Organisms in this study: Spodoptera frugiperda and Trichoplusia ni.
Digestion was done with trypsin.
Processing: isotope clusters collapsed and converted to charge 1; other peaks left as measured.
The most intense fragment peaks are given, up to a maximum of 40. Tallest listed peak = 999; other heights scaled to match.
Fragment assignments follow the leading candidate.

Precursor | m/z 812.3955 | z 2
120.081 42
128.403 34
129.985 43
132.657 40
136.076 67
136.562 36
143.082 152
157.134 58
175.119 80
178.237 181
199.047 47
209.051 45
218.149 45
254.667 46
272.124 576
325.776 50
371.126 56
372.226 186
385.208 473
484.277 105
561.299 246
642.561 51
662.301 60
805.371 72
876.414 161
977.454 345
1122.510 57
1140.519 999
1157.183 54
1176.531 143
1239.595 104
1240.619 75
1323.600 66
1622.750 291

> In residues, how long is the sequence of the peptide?
Its length is 14 residues.

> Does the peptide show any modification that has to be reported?
Yes, carbamylation on the N-terminus.

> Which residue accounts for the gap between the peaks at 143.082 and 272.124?
Between the peaks lies a gap of 129.042, matching glutamate (E), for which the residue mass is 129.043.

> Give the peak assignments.
175.119 y1, 561.299 y5, 805.371 y7, 876.414 y8, 977.454 y9, 1140.519 y10, 1239.595 y11, 143.082 b1, 272.124 b2, 385.208 b3, 484.277 b4, 1122.510 y10-H2O, 136.076 immonium Y

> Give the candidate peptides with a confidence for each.
1) [+43.0058]-VELVYTAEDGTVER (fairly high, 90%)

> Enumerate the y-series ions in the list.
y1, y5, y7, y8, y9, y10 and y11.

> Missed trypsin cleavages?
Missed sites: 0.